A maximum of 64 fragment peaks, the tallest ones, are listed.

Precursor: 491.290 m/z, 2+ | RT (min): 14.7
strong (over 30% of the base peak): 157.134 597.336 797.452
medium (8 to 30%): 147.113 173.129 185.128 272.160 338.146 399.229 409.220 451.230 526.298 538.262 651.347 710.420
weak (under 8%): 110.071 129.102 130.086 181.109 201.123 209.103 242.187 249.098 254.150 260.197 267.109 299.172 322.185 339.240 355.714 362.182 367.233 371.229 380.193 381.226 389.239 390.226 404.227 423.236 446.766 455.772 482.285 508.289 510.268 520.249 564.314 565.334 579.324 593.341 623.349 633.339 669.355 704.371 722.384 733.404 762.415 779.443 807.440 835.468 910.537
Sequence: ALSLAHELK
Conf.: 99%
Other possibilities: none in contention
Formula: C44H76N12O13; Matched intensity: 87%; Bond coverage: 8 of 8; Protein match: DNA polymerase alpha-binding protein (CTF4, Q01454); Residues: 882-890; Species: Saccharomyces cerevisiae; Neutral mass: 980.565 Da; Residues the ladder does not order: none
Fragment ions: Imm-H at 110.071; y1-H2O at 129.102; y1-NH3 at 130.086; y1 at 147.113; a2 at 157.134; int LS-CO at 173.129; int AH-CO at 181.109; b2 at 185.128; int LS at 201.123; int AH at 209.103; y2-H2O at 242.187; int HE-H2O at 249.098; b3-H2O at 254.150; y2 at 260.197; int HE at 267.109; b3 at 272.160; y5++ at 299.172; int LAH at 322.185; int AHE at 338.146; y6++ at 355.714; int HEL-H2O at 362.182; b4-H2O at 367.233; y3-H2O at 371.229; int HEL at 380.193; y3 at 389.239; y7-H2O++ at 390.226; y7++ at 399.229; int SLAH at 409.220; y8-H2O++ at 446.766; int LAHE at 451.230; y8++ at 455.772; prec-H2O++ at 482.285; y4-H2O at 508.289; y4 at 526.298; y5-H2O at 579.324; b6 at 593.341; y5 at 597.336; b7-H2O at 704.371; y6 at 710.420; b7 at 722.384; y7-H2O at 779.443; y7 at 797.452; b8 at 835.468; y8 at 910.537

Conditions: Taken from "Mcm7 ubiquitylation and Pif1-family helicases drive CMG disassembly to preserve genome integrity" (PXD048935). Sample: Saccharomyces cerevisiae. The study asks which proteins partner with the F-box protein Dia2 of the SCF-Dia2 ubiquitin ligase in budding yeast, and which partners depend on the Dia2 TPR domain. Protein A-tagged Dia2 or Dia2∆TPR was immunoprecipitated from S-phase cell extracts. Controls were TAP tag alone and TAP-tagged Sld5 of the CMG helicase. Sample details: strain: W303 background; material: cell extract immunoprecipitate; time: mid S-phase; extract: IgG immunoprecipitation, gel lane cut into 40 slices. Digested with trypsin. MS/MS acquired on Orbitrap Exploris 480.